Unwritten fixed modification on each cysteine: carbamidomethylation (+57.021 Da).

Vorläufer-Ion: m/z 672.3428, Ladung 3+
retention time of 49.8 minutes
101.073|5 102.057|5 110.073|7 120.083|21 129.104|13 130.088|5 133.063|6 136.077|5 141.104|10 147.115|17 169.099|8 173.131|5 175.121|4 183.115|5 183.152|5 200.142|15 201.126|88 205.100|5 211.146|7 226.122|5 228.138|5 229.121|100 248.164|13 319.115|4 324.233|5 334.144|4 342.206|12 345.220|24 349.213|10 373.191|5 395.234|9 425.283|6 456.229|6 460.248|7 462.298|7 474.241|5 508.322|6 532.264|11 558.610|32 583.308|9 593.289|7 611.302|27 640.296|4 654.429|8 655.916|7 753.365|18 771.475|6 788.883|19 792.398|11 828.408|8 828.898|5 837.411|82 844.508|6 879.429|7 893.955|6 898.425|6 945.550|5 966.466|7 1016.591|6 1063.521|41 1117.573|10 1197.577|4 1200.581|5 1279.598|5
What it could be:
1. DLLPAGFTHPSSPNGEFTK (confidence 99%)
Modified residues: none | Calculated monoisotopic mass: 2013.9796 Da | Error: +13.4 ppm | Matched intensity: 76% | Bonds covered: 12 of 18 | Protein: Isoleucine--tRNA ligase (ileS, A0AAW8R899) | Protein positions: 500-518 | Residues whose order the peaks leave open: D1-L2, G6-T8, P13-E16
Interpreted peaks:
| m/z | ion |
|---|---|
| 102.057 | imm E |
| 110.073 | imm H |
| 120.083 | imm F |
| 129.104 | y1-H2O |
| 130.088 | y1-NH3 |
| 141.104 | internal PA-CO |
| 147.115 | y1 |
| 169.099 | internal PA |
| 183.152 | internal LP-CO |
| 201.126 | a2 |
| 205.100 | internal GF |
| 211.146 | internal LP |
| 226.122 | internal PAG |
| 229.121 | b2 |
| 248.164 | y2 |
| 324.233 | internal LLP |
| 334.144 | internal GEF |
| 342.206 | b3 |
| 373.191 | internal PAGF |
| 395.234 | y3 |
| 474.241 | internal PAGFT |
| 532.264 | y10++ |
| 558.610 | y16+++ |
| 611.302 | internal PAGFTH |
| 753.365 | y14++ |
| 788.883 | y15++ |
| 792.398 | y7 |
| 828.408 | y16-H2O++ |
| 828.898 | y16-NH3++ |
| 837.411 | y16++ |
| 879.429 | y8 |
| 893.955 | y17++ |
| 966.466 | y9 |
| 1063.521 | y10 |
| 1200.581 | y11 |

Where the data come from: The sample: material: bacterial cells; medium: meat simulation medium; time: exponential growth phase. enzyme=trypsin. Recorded with HCD fragmentation (instrument: Q Exactive HF-X).